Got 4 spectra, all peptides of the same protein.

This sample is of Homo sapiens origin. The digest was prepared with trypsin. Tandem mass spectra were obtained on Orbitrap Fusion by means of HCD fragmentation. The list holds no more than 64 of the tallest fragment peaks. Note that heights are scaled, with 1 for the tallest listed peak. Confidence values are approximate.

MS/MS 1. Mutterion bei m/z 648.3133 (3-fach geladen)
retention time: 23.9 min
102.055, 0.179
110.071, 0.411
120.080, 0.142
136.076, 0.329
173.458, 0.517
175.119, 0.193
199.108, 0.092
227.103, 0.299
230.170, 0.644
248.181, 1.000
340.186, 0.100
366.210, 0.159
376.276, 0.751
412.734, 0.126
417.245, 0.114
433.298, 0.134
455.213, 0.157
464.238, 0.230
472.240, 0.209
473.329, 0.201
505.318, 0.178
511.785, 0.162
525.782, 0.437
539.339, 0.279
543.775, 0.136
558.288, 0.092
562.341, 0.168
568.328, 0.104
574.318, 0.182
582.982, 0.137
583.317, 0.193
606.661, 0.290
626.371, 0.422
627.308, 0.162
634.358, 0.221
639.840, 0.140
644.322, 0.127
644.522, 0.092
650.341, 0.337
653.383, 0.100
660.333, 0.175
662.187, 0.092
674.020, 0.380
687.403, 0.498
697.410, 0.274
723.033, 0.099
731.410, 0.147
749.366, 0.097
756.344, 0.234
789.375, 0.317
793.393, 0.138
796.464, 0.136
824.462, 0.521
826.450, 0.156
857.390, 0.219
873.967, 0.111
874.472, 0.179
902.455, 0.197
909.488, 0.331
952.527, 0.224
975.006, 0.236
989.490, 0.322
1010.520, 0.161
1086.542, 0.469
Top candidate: (+229.16)-SM(+15.99)YETPSLEQDLER
Certainty: 99%
Not ruled out: none found
Annotated peaks:
mz,ion
175.119,y1
417.245,y3
660.333,y5
789.375,y6
902.455,y7
989.490,y8
1086.542,y9
543.775,y9^2
464.238,b2
627.308,b3
756.344,b4
857.390,b5
793.393,b5-CH4SO
102.055,imm E
136.076,imm Y
230.170,whole tag

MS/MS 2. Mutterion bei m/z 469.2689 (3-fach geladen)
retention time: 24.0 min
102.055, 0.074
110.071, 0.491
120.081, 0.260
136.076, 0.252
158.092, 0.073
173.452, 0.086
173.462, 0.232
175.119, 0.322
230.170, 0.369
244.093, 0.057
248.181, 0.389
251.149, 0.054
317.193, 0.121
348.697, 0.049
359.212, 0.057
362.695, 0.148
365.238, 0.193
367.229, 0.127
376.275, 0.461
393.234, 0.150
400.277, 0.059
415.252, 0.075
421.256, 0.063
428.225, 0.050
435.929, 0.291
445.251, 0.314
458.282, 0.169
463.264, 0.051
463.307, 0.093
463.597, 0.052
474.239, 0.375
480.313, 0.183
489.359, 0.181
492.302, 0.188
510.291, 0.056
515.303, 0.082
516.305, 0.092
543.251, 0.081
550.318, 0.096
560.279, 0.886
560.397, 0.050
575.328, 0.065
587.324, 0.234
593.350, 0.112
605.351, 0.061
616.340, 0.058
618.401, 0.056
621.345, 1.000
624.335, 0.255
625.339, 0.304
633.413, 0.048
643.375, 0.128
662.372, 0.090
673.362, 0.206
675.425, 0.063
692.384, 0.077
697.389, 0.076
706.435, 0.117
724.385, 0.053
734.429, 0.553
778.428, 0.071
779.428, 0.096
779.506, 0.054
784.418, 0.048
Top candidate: (+229.16)-YVELINQAAR
Certainty: 90%
Not ruled out: none found
Annotated peaks:
mz,ion
175.119,y1
317.193,y3
445.251,y4
393.234,b1
492.302,b2
621.345,b3
734.429,b4
158.092,y1-NH3
428.225,y4-NH3
365.238,a1
593.350,a3
706.435,a4
463.264,precursor-H2O^3
463.597,precursor-NH3^3
102.055,imm E
136.076,imm Y
230.170,whole tag

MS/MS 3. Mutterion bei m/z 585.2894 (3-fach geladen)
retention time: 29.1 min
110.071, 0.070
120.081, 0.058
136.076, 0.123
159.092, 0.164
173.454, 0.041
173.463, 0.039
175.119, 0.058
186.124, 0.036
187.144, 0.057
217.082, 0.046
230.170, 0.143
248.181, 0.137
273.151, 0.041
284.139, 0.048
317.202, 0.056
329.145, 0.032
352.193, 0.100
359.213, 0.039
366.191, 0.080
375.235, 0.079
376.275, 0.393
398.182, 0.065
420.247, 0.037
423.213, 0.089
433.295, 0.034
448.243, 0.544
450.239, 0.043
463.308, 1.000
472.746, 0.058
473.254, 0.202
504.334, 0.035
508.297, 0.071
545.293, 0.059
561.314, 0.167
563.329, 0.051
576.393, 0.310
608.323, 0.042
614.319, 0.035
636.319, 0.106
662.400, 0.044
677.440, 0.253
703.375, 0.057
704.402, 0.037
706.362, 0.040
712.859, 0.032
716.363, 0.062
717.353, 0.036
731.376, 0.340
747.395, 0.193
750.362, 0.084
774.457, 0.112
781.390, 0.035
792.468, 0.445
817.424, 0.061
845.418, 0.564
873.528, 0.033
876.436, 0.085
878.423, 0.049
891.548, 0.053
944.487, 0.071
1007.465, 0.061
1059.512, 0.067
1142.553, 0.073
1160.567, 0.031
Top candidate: (+229.16)-ENYNQEWWSLR
Certainty: 99%
Not ruled out: none found
Annotated peaks:
mz,ion
175.119,y1
375.235,y3
561.314,y4
747.395,y5
876.436,y6
359.213,b1
473.254,b2
636.319,b3
750.362,b4
878.423,b5
1007.465,b6
608.323,a3
136.076,imm Y
159.092,imm W
230.170,whole tag

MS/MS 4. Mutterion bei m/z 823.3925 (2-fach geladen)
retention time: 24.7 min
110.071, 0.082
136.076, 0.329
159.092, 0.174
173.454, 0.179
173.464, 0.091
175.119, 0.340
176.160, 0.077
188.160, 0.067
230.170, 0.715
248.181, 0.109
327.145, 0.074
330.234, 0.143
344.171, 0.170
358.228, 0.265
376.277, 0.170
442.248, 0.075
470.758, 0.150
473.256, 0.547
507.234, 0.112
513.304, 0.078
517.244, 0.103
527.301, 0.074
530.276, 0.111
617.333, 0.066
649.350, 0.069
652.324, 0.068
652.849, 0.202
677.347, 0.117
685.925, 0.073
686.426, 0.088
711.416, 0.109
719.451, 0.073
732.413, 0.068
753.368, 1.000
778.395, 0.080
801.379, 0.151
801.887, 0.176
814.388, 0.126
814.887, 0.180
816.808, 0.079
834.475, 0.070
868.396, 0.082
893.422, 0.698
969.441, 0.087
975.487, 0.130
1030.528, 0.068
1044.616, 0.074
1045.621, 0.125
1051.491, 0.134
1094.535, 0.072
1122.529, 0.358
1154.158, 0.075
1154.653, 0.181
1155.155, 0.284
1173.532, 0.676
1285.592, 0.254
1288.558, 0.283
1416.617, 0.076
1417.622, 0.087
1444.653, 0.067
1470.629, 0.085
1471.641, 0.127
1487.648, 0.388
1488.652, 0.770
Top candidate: (+229.16)-QDGFTDTGAYWR
Certainty: 99%
Not ruled out: none found
Annotated peaks:
mz,ion
175.119,y1
652.324,y5
753.368,y6
868.396,y7
969.441,y8
1173.532,y10
1288.558,y11
358.228,b1
473.256,b2
530.276,b3
677.347,b4
778.395,b5
893.422,b6
1051.491,b8
1122.529,b9
1285.592,b10
344.171,y2-NH3
507.234,y3-NH3
330.234,a1
649.350,a4
1094.535,a9
814.388,precursor-H2O^2
814.887,precursor-NH3^2
136.076,imm Y
159.092,imm W
230.170,whole tag

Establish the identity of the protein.
Angiotensin-converting enzyme (ACE, P12821).

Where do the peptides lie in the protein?
QDGFTDTGAYWR (217-228), YVELINQAAR (805-814), SMYETPSLEQDLER (827-840), ENYNQEWWSLR (1084-1094).

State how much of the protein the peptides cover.
A total of 47 of 1306 residues (4%).